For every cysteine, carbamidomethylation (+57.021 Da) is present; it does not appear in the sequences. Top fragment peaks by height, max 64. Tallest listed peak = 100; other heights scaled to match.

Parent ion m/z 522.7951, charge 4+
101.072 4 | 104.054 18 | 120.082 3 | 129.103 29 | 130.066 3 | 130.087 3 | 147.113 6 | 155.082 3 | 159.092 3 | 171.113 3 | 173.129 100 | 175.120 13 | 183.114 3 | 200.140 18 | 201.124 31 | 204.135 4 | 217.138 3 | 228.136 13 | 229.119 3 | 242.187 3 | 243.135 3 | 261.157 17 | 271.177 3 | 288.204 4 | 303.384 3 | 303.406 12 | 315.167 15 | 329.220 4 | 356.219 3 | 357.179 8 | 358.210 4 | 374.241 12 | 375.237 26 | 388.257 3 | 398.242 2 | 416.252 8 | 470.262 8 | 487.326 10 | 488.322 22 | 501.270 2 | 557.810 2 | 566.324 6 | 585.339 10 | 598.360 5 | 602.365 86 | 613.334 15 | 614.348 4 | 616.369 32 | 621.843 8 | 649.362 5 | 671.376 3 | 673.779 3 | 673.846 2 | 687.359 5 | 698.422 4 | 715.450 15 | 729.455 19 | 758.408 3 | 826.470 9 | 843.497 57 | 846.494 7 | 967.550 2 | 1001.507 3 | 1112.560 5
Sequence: KISSPTGSKDLQMINISLR
Confidence in the match: 99%
Theoretical neutral mass: 2087.1409 Da; Precursor error: +5.0 ppm; Protein: Prohibitin (Phb2, A8DYI6); Location: 90-108; Species: Drosophila melanogaster; Measured neutral mass: 2087.151 Da; Order not shown by the fragments: K1-I2, P5-T6, K9-D10
Explained peaks: 101.072 (immonium Q) | 104.054 (immonium M) | 175.120 (y1) | 242.187 (b2) | 271.177 (y2-NH3) | 288.204 (y2) | 329.220 (b3) | 357.179 (int DLQ) | 358.210 (y3-NH3) | 375.237 (y3) | 388.257 (a4) | 398.242 (b4-H2O) | 416.252 (b4) | 488.322 (y4) | 501.270 (b10++) | 557.810 (b11++) | 585.339 (y5-NH3) | 602.365 (y5) | 613.334 (b12-NH3++) | 614.348 (b6) | 621.843 (b12++) | 671.376 (b7) | 687.359 (b13++) | 698.422 (y6-NH3) | 715.450 (y6) | 758.408 (b8) | 846.494 (y7)
Another precursor seems to contribute: SLNIELIGGK/2 at m/z 522.31, with 147.113 (y1) | 201.124 (b2) | 204.135 (y2) | 261.157 (y3) | 315.167 (b3) | 374.241 (y4) | 487.326 (y5) | 616.369 (y6) | 729.455 (y7) | 843.497 (y8)

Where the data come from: The biological source of the sample is Drosophila melanogaster. The protein sample was treated with trypsin for digestion. Fragmented using HCD.